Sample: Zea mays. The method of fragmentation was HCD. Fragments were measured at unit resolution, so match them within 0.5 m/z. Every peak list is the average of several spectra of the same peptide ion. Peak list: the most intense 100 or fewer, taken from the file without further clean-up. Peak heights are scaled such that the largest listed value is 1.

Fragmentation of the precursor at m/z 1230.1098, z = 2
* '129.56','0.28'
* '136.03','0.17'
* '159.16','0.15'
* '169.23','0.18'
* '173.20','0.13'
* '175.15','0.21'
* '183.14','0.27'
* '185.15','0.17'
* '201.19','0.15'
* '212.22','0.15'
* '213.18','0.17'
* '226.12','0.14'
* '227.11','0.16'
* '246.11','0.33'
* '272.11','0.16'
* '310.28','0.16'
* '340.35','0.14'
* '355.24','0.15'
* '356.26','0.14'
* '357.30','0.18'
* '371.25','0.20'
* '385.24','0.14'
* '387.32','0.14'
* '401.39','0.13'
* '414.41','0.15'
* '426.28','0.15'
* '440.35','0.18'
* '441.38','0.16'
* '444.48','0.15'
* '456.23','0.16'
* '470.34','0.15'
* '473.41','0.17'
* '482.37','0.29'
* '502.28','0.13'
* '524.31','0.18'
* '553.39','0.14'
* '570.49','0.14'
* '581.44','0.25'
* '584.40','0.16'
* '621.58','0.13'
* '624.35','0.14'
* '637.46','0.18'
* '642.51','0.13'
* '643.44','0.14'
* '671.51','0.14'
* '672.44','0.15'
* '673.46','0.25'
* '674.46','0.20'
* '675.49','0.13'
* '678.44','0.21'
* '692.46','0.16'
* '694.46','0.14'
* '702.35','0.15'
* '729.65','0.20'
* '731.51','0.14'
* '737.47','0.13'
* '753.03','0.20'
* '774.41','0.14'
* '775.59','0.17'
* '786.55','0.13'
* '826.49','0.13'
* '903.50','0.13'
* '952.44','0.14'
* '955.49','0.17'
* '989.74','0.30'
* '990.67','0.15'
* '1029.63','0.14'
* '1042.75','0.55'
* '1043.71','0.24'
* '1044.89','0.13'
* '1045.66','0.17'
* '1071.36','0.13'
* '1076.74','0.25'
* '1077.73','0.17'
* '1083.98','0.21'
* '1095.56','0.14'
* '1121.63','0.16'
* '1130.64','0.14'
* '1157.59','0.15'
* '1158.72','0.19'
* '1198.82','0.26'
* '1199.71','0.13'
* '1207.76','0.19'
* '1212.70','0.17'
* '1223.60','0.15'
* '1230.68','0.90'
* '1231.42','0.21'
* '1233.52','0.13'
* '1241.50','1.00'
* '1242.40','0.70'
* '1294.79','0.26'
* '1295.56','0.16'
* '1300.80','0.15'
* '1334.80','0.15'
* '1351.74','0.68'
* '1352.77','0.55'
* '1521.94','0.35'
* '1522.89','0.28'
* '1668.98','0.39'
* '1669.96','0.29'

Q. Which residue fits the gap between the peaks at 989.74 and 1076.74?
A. Subtraction gives 87.00, which matches the residue mass of serine (S) (87.03).

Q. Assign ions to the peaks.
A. 175.15 is y(1) +R | 246.11 is y(2) +A | 524.31 is y(4) +YD | 637.46 is y(5) +L | 989.74 is y(9) | 1076.74 is y(10) +S | 1207.76 is y(11) +M | 1294.79 is y(12) +S | 1351.74 is y(13) +G | 1521.94 is y(15) +GI | 1668.98 is y(16) +F | 678.44 is b(7) | 1334.80 is y(13)-17 | 169.23 is b(2)-18 | 371.25 is b(4)-18 | 159.16 is a(2) | 990.67 is y(9) M+1 | 1077.73 is y(10) M+1 | 1352.77 is y(13) M+1 | 1522.89 is y(15) M+1 | 1669.96 is y(16) M+1

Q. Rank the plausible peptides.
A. VSDSTTSIFGIGSMSPAALLYDAR
Match confidence: almost certain